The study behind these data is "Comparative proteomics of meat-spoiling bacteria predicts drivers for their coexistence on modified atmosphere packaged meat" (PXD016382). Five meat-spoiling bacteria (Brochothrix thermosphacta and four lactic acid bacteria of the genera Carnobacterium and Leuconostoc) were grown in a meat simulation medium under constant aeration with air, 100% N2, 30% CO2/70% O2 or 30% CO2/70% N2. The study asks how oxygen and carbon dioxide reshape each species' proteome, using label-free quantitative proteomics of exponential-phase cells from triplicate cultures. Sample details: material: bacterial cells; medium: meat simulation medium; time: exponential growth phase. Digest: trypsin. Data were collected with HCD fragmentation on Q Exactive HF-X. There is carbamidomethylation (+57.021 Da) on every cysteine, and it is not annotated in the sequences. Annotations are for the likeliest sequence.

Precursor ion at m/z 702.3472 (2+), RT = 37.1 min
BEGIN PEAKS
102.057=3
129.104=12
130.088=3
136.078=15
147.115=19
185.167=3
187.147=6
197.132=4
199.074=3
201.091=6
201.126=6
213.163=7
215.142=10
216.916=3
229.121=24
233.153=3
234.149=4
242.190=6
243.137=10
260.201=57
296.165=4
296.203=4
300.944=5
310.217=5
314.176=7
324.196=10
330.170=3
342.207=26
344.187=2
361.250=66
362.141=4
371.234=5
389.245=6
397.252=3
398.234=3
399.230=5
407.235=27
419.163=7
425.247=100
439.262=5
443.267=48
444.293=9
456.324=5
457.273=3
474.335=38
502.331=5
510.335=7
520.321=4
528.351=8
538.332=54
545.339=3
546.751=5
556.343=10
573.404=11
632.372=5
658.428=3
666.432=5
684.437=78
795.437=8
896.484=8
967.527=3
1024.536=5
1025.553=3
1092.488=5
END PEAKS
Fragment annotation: 102.057 (a1), 129.104 (y1-H2O), 130.088 (y1-NH3), 136.078 (imm(Y)), 147.115 (y1), 199.074 (b2-H2O), 234.149 (y2), 362.141 (b3-H2O), 419.163 (b4-H2O), 444.293 (y4), 545.339 (y5), 632.372 (y6), 795.437 (y7), 896.484 (y8), 967.527 (y9), 1024.536 (y10)
Peptide matches:
- ESYGATYSTPISK, 0.90
Molecular formula: C62H94N14O23
Precursor error: +13.0 ppm
Explained intensity: 13%
Bonds covered: 9 of 12
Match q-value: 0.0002
Observed mass: 1402.680 Da
Order not shown by the fragments: E1-Y3, P10-I11